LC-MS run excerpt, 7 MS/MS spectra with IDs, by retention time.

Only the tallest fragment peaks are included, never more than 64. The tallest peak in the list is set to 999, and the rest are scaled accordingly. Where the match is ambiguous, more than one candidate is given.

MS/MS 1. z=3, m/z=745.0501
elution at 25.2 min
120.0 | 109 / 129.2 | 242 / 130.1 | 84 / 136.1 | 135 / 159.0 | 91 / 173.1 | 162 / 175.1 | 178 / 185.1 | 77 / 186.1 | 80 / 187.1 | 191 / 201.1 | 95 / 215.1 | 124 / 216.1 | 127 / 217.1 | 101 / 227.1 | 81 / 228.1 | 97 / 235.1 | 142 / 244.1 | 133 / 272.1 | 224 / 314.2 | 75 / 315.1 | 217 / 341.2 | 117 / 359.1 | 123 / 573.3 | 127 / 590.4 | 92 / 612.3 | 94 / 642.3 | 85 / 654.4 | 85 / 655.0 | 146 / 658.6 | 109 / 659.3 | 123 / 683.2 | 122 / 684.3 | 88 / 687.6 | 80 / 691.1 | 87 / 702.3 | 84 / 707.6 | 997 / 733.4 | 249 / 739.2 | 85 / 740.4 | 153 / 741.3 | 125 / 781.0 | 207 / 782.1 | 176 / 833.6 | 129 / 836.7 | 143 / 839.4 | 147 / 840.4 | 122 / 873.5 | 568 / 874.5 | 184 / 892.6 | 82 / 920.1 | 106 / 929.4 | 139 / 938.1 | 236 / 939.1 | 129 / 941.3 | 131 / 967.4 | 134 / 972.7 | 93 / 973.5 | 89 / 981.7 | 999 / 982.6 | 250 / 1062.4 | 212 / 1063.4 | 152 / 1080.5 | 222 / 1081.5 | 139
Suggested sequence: DGVSEGQFPHVLQHELTAIR - 0.99
Assigned peaks:
120.0 | 109 immonium F / 129.2 | 242 unknown / 130.1 | 84 unknown / 136.1 | 135 unknown / 159.0 | 91 unknown / 173.1 | 162 b2 / 175.1 | 178 y1 / 185.1 | 77 unknown / 186.1 | 80 unknown / 187.1 | 191 unknown / 201.1 | 95 unknown / 215.1 | 124 unknown / 216.1 | 127 unknown / 217.1 | 101 unknown / 227.1 | 81 unknown / 228.1 | 97 unknown / 235.1 | 142 unknown / 244.1 | 133 a3 / 272.1 | 224 b3 / 314.2 | 75 unknown / 315.1 | 217 unknown / 341.2 | 117 y3-18 or b4-18 / 359.1 | 123 b4 or y3 / 573.3 | 127 y5 / 590.4 | 92 y10^2 / 612.3 | 94 unknown / 642.3 | 85 unknown / 654.4 | 85 unknown / 655.0 | 146 unknown / 658.6 | 109 unknown / 659.3 | 123 y11^2 / 683.2 | 122 unknown / 684.3 | 88 unknown / 687.6 | 80 unknown / 691.1 | 87 unknown / 702.3 | 84 y6 / 707.6 | 997 y12^2 / 733.4 | 249 unknown / 739.2 | 85 precursor-18^3 / 740.4 | 153 unknown / 741.3 | 125 unknown / 781.0 | 207 y13^2 / 782.1 | 176 unknown / 833.6 | 129 unknown / 836.7 | 143 unknown / 839.4 | 147 y7 / 840.4 | 122 unknown / 873.5 | 568 y15^2 / 874.5 | 184 unknown / 892.6 | 82 unknown / 920.1 | 106 unknown / 929.4 | 139 unknown / 938.1 | 236 y16^2 or b17^2 / 939.1 | 129 unknown / 941.3 | 131 unknown / 967.4 | 134 y8 / 972.7 | 93 unknown / 973.5 | 89 unknown / 981.7 | 999 y17^2 / 982.6 | 250 unknown / 1062.4 | 212 unknown / 1063.4 | 152 unknown / 1080.5 | 222 y9 / 1081.5 | 139 y9+i

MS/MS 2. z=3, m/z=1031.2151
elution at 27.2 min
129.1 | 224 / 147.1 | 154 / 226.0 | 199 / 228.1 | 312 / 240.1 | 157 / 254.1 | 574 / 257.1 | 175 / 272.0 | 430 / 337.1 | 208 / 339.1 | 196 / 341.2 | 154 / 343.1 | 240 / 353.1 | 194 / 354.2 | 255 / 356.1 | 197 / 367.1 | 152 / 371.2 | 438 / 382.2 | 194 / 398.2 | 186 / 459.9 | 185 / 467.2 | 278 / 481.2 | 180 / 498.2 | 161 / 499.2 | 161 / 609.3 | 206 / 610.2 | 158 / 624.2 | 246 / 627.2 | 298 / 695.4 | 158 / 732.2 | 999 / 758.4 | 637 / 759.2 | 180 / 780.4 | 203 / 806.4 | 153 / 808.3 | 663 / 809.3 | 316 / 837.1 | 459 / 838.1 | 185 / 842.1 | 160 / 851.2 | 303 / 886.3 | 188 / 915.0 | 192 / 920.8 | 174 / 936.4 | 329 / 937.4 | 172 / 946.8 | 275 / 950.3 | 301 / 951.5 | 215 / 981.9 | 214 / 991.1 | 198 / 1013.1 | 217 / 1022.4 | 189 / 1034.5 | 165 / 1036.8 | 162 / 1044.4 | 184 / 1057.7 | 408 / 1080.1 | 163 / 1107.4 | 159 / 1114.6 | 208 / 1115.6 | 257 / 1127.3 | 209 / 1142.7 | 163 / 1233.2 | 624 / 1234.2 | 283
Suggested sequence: ASIVQQPDGQSPIAAIPQLQIQPSPQHSR - 0.90
Assigned peaks:
129.1 | 224 unknown / 147.1 | 154 unknown / 226.0 | 199 unknown / 228.1 | 312 unknown / 240.1 | 157 unknown / 254.1 | 574 b3-18 / 257.1 | 175 unknown / 272.0 | 430 b3 / 337.1 | 208 unknown / 339.1 | 196 unknown / 341.2 | 154 unknown / 343.1 | 240 a4 / 353.1 | 194 b4-18 / 354.2 | 255 unknown / 356.1 | 197 y6^2 / 367.1 | 152 unknown / 371.2 | 438 b4 / 382.2 | 194 unknown / 398.2 | 186 unknown / 459.9 | 185 unknown / 467.2 | 278 unknown / 481.2 | 180 b5-18 / 498.2 | 161 unknown / 499.2 | 161 unknown / 609.3 | 206 b6-18 / 610.2 | 158 unknown / 624.2 | 246 y5 / 627.2 | 298 b6 / 695.4 | 158 unknown / 732.2 | 999 b15^2 / 758.4 | 637 y13^2 / 759.2 | 180 unknown / 780.4 | 203 unknown / 806.4 | 153 unknown / 808.3 | 663 y7 / 809.3 | 316 y7+i / 837.1 | 459 b17^2 / 838.1 | 185 unknown / 842.1 | 160 unknown / 851.2 | 303 unknown / 886.3 | 188 y16^2 / 915.0 | 192 unknown / 920.8 | 174 unknown / 936.4 | 329 y8 / 937.4 | 172 y8+i / 946.8 | 275 unknown / 950.3 | 301 unknown / 951.5 | 215 unknown / 981.9 | 214 unknown / 991.1 | 198 y18^2 / 1013.1 | 217 b20-18^2 / 1022.4 | 189 unknown / 1034.5 | 165 y19^2 / 1036.8 | 162 unknown / 1044.4 | 184 unknown / 1057.7 | 408 unknown / 1080.1 | 163 unknown / 1107.4 | 159 unknown / 1114.6 | 208 unknown / 1115.6 | 257 unknown / 1127.3 | 209 y21^2 / 1142.7 | 163 b22^2 / 1233.2 | 624 y23^2 / 1234.2 | 283 unknown

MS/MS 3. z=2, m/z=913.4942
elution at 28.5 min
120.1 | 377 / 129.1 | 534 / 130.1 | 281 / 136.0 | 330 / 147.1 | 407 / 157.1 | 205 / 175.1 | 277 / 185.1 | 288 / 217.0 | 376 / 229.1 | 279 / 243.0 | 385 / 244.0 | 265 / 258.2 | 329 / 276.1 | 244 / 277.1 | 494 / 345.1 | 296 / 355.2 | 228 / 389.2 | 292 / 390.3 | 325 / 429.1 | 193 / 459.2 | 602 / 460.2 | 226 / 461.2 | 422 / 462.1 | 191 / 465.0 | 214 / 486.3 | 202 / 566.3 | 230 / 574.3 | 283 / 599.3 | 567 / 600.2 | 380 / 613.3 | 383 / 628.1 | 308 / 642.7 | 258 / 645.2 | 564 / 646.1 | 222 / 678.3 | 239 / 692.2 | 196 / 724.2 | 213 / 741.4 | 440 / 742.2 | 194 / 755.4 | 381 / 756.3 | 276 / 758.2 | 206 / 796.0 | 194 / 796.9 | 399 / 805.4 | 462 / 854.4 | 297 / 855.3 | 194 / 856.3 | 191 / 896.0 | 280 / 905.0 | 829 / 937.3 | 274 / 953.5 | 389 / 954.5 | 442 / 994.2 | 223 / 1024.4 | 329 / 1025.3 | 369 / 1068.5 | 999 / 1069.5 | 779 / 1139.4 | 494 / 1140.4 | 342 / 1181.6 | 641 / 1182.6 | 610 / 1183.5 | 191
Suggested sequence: SEQNWIDVVRPIIEK - 0.99
Assigned peaks:
120.1 | 377 unknown / 129.1 | 534 y1-18 / 130.1 | 281 unknown / 136.0 | 330 unknown / 147.1 | 407 y1 / 157.1 | 205 unknown / 175.1 | 277 unknown / 185.1 | 288 unknown / 217.0 | 376 b2 / 229.1 | 279 unknown / 243.0 | 385 unknown / 244.0 | 265 unknown / 258.2 | 329 unknown / 276.1 | 244 y2 / 277.1 | 494 unknown / 345.1 | 296 b3 / 355.2 | 228 unknown / 389.2 | 292 y3 / 390.3 | 325 unknown / 429.1 | 193 unknown / 459.2 | 602 b4 / 460.2 | 226 b4+i / 461.2 | 422 unknown / 462.1 | 191 unknown / 465.0 | 214 unknown / 486.3 | 202 unknown / 566.3 | 230 unknown / 574.3 | 283 unknown / 599.3 | 567 y5 / 600.2 | 380 unknown / 613.3 | 383 unknown / 628.1 | 308 unknown / 642.7 | 258 unknown / 645.2 | 564 b5 / 646.1 | 222 b5+i / 678.3 | 239 unknown / 692.2 | 196 unknown / 724.2 | 213 unknown / 741.4 | 440 y12^2 / 742.2 | 194 unknown / 755.4 | 381 y6 / 756.3 | 276 unknown / 758.2 | 206 b6 / 796.0 | 194 unknown / 796.9 | 399 unknown / 805.4 | 462 y13^2 / 854.4 | 297 y7 / 855.3 | 194 y7+i / 856.3 | 191 unknown / 896.0 | 280 unknown / 905.0 | 829 unknown / 937.3 | 274 unknown / 953.5 | 389 y8 / 954.5 | 442 unknown / 994.2 | 223 unknown / 1024.4 | 329 unknown / 1025.3 | 369 unknown / 1068.5 | 999 y9 / 1069.5 | 779 y9+i / 1139.4 | 494 unknown / 1140.4 | 342 unknown / 1181.6 | 641 y10 / 1182.6 | 610 unknown / 1183.5 | 191 unknown

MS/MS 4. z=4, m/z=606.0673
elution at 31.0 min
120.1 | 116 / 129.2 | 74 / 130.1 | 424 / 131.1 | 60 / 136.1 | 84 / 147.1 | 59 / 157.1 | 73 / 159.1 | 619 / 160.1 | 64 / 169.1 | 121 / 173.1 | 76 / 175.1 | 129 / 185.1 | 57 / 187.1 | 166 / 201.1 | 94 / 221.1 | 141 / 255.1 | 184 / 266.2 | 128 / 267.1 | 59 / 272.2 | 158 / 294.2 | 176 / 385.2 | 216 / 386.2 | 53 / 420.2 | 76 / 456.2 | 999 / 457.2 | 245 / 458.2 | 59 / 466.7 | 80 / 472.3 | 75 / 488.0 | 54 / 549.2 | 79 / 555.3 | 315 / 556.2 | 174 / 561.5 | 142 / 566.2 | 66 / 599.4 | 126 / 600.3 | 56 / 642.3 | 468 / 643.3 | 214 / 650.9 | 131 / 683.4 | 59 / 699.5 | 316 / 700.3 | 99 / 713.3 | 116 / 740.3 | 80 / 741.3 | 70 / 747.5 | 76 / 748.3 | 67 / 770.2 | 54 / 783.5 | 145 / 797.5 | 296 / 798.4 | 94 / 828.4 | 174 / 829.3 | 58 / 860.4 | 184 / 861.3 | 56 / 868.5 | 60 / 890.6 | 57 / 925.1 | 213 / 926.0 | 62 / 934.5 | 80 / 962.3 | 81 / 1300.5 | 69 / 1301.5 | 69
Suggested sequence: LSSPFHAFFHEPPVWSVALPR - 0.99
Assigned peaks:
120.1 | 116 immonium F / 129.2 | 74 unknown / 130.1 | 424 unknown / 131.1 | 60 unknown / 136.1 | 84 unknown / 147.1 | 59 unknown / 157.1 | 73 y1-18 / 159.1 | 619 immonium W / 160.1 | 64 unknown / 169.1 | 121 unknown / 173.1 | 76 a2 / 175.1 | 129 y1 / 185.1 | 57 unknown / 187.1 | 166 unknown / 201.1 | 94 b2 / 221.1 | 141 unknown / 255.1 | 184 y2-17 / 266.2 | 128 unknown / 267.1 | 59 unknown / 272.2 | 158 y2 / 294.2 | 176 unknown / 385.2 | 216 y3 or b4 / 386.2 | 53 unknown / 420.2 | 76 unknown / 456.2 | 999 y4 / 457.2 | 245 y4+i / 458.2 | 59 unknown / 466.7 | 80 b12^3 / 472.3 | 75 unknown / 488.0 | 54 unknown / 549.2 | 79 unknown / 555.3 | 315 y5 / 556.2 | 174 unknown / 561.5 | 142 y10^2 / 566.2 | 66 unknown / 599.4 | 126 unknown / 600.3 | 56 unknown / 642.3 | 468 y6 / 643.3 | 214 y6+i / 650.9 | 131 b11^2 / 683.4 | 59 unknown / 699.5 | 316 b12^2 / 700.3 | 99 unknown / 713.3 | 116 unknown / 740.3 | 80 b7 / 741.3 | 70 unknown / 747.5 | 76 unknown / 748.3 | 67 unknown / 770.2 | 54 unknown / 783.5 | 145 unknown / 797.5 | 296 b14^2 / 798.4 | 94 unknown / 828.4 | 174 y7 / 829.3 | 58 y7+i / 860.4 | 184 unknown / 861.3 | 56 unknown / 868.5 | 60 unknown / 890.6 | 57 b15^2 / 925.1 | 213 b16-18^2 / 926.0 | 62 unknown / 934.5 | 80 unknown / 962.3 | 81 unknown / 1300.5 | 69 b11 / 1301.5 | 69 b11+i

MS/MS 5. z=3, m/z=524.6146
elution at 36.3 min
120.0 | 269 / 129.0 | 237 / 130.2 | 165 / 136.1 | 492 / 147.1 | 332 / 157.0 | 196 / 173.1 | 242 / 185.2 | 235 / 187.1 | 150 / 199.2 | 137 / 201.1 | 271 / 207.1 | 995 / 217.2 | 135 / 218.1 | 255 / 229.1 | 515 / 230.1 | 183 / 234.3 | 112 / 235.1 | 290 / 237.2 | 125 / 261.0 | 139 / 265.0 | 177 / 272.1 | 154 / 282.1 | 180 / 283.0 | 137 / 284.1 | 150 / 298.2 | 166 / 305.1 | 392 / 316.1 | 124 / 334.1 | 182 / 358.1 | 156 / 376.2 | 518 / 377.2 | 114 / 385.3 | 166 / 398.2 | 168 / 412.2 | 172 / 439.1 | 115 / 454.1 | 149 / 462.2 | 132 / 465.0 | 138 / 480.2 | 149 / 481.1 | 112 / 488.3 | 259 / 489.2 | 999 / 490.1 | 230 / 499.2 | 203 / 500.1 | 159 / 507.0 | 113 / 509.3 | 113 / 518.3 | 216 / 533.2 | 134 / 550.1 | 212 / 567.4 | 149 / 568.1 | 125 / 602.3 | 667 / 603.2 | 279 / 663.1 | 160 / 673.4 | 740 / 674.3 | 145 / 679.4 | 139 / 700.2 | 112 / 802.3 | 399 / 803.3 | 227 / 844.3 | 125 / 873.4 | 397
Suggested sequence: SFYTSIAEALLASAK - 0.99
Assigned peaks:
120.0 | 269 immonium F / 129.0 | 237 unknown / 130.2 | 165 unknown / 136.1 | 492 immonium Y / 147.1 | 332 y1 / 157.0 | 196 unknown / 173.1 | 242 unknown / 185.2 | 235 unknown / 187.1 | 150 unknown / 199.2 | 137 unknown / 201.1 | 271 y2-17 / 207.1 | 995 a2 / 217.2 | 135 unknown / 218.1 | 255 y2 / 229.1 | 515 unknown / 230.1 | 183 unknown / 234.3 | 112 unknown / 235.1 | 290 b2 / 237.2 | 125 unknown / 261.0 | 139 unknown / 265.0 | 177 unknown / 272.1 | 154 unknown / 282.1 | 180 unknown / 283.0 | 137 unknown / 284.1 | 150 unknown / 298.2 | 166 unknown / 305.1 | 392 y3 / 316.1 | 124 unknown / 334.1 | 182 unknown / 358.1 | 156 y4-18 / 376.2 | 518 y4 / 377.2 | 114 y4+i / 385.3 | 166 unknown / 398.2 | 168 b3 / 412.2 | 172 unknown / 439.1 | 115 unknown / 454.1 | 149 unknown / 462.2 | 132 unknown / 465.0 | 138 unknown / 480.2 | 149 unknown / 481.1 | 112 unknown / 488.3 | 259 unknown / 489.2 | 999 y5 / 490.1 | 230 y5+i / 499.2 | 203 b4 / 500.1 | 159 unknown / 507.0 | 113 unknown / 509.3 | 113 unknown / 518.3 | 216 unknown / 533.2 | 134 unknown / 550.1 | 212 unknown / 567.4 | 149 unknown / 568.1 | 125 unknown / 602.3 | 667 y6 / 603.2 | 279 y6+i / 663.1 | 160 unknown / 673.4 | 740 y7 / 674.3 | 145 y7+i / 679.4 | 139 unknown / 700.2 | 112 unknown / 802.3 | 399 y8 / 803.3 | 227 y8+i / 844.3 | 125 unknown / 873.4 | 397 y9

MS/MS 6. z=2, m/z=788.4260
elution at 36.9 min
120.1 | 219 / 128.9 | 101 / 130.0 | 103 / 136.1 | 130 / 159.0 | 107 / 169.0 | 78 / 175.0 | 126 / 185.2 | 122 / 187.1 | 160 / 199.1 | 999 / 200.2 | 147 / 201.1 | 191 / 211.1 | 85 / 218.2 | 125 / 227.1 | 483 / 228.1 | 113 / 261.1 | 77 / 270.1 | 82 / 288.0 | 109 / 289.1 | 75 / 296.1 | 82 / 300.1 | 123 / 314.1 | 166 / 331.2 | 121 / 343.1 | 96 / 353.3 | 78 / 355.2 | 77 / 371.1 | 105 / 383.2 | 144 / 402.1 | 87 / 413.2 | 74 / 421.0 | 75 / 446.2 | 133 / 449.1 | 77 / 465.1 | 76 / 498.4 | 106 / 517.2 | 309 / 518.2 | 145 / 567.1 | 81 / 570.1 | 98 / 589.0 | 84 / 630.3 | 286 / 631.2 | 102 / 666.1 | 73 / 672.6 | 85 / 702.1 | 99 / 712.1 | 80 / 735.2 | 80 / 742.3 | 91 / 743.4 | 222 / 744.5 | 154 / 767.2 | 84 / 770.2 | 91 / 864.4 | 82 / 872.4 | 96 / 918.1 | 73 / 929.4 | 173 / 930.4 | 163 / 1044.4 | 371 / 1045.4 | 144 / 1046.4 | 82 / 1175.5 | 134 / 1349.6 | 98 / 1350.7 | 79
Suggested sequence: LLSSMDWLIADIAK - 0.99
Assigned peaks:
120.1 | 219 unknown / 128.9 | 101 y1-18 / 130.0 | 103 y1-17 / 136.1 | 130 unknown / 159.0 | 107 immonium W / 169.0 | 78 unknown / 175.0 | 126 unknown / 185.2 | 122 unknown / 187.1 | 160 unknown / 199.1 | 999 a2 / 200.2 | 147 unknown / 201.1 | 191 y2-17 / 211.1 | 85 unknown / 218.2 | 125 y2 / 227.1 | 483 b2 / 228.1 | 113 unknown / 261.1 | 77 unknown / 270.1 | 82 unknown / 288.0 | 109 unknown / 289.1 | 75 unknown / 296.1 | 82 b3-18 / 300.1 | 123 unknown / 314.1 | 166 b3 / 331.2 | 121 y3 / 343.1 | 96 unknown / 353.3 | 78 unknown / 355.2 | 77 unknown / 371.1 | 105 unknown / 383.2 | 144 b4-18 / 402.1 | 87 unknown / 413.2 | 74 unknown / 421.0 | 75 unknown / 446.2 | 133 y4 / 449.1 | 77 unknown / 465.1 | 76 y8^2 / 498.4 | 106 unknown / 517.2 | 309 y5 / 518.2 | 145 y5+i / 567.1 | 81 unknown / 570.1 | 98 unknown / 589.0 | 84 unknown / 630.3 | 286 y6 / 631.2 | 102 y6+i / 666.1 | 73 unknown / 672.6 | 85 unknown / 702.1 | 99 unknown / 712.1 | 80 unknown / 735.2 | 80 unknown / 742.3 | 91 unknown / 743.4 | 222 y7 / 744.5 | 154 unknown / 767.2 | 84 unknown / 770.2 | 91 unknown / 864.4 | 82 unknown / 872.4 | 96 unknown / 918.1 | 73 unknown / 929.4 | 173 y8 / 930.4 | 163 unknown / 1044.4 | 371 y9 / 1045.4 | 144 y9+i / 1046.4 | 82 unknown / 1175.5 | 134 y10 / 1349.6 | 98 y12 / 1350.7 | 79 y12+i

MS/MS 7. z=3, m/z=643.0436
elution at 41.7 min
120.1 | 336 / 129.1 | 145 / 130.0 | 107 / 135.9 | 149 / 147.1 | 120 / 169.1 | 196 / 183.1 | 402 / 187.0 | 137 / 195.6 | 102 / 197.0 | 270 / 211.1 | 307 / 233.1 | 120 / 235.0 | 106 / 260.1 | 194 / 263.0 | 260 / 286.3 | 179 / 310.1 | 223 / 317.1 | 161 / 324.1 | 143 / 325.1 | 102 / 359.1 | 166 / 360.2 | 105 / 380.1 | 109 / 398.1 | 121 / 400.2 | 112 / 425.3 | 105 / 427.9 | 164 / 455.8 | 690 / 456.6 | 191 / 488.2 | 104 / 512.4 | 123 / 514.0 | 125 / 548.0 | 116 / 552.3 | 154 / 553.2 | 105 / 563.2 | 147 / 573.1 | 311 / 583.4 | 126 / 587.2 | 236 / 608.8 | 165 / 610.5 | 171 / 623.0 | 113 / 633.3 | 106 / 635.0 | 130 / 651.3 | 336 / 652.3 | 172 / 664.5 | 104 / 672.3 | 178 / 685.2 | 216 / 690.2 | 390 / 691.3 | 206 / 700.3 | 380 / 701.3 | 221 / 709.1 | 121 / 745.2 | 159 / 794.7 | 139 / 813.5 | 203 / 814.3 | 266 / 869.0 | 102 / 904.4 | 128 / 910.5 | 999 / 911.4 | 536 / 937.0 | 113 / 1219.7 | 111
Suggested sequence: ETNTYVPVLPLIVEVLK - 0.99
Assigned peaks:
120.1 | 336 unknown / 129.1 | 145 unknown / 130.0 | 107 unknown / 135.9 | 149 immonium Y / 147.1 | 120 y1 / 169.1 | 196 unknown / 183.1 | 402 unknown / 187.0 | 137 unknown / 195.6 | 102 unknown / 197.0 | 270 unknown / 211.1 | 307 unknown / 233.1 | 120 unknown / 235.0 | 106 unknown / 260.1 | 194 y2 / 263.0 | 260 unknown / 286.3 | 179 unknown / 310.1 | 223 unknown / 317.1 | 161 a3 / 324.1 | 143 unknown / 325.1 | 102 unknown / 359.1 | 166 y3 / 360.2 | 105 unknown / 380.1 | 109 unknown / 398.1 | 121 unknown / 400.2 | 112 unknown / 425.3 | 105 unknown / 427.9 | 164 unknown / 455.8 | 690 y8^2 / 456.6 | 191 unknown / 488.2 | 104 y4 / 512.4 | 123 y9^2 / 514.0 | 125 unknown / 548.0 | 116 unknown / 552.3 | 154 unknown / 553.2 | 105 unknown / 563.2 | 147 unknown / 573.1 | 311 unknown / 583.4 | 126 unknown / 587.2 | 236 y5 / 608.8 | 165 unknown / 610.5 | 171 y11^2 / 623.0 | 113 unknown / 633.3 | 106 unknown / 635.0 | 130 unknown / 651.3 | 336 unknown / 652.3 | 172 unknown / 664.5 | 104 unknown / 672.3 | 178 unknown / 685.2 | 216 unknown / 690.2 | 390 b6-18 / 691.3 | 206 b6-18+i / 700.3 | 380 y6 / 701.3 | 221 y6+i / 709.1 | 121 unknown / 745.2 | 159 unknown / 794.7 | 139 unknown / 813.5 | 203 y7 / 814.3 | 266 unknown / 869.0 | 102 unknown / 904.4 | 128 b8 / 910.5 | 999 y8 / 911.4 | 536 y8+i / 937.0 | 113 unknown / 1219.7 | 111 y11

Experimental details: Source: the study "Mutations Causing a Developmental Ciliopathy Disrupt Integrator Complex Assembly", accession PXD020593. The study's record names Drosophila melanogaster and Homo sapiens. Recorded for this sample: strain: S2. Peptides were produced with trypsin as the protease. Source instrument: Orbitrap Fusion. The fragment scans are low resolution (about ±0.5 m/z).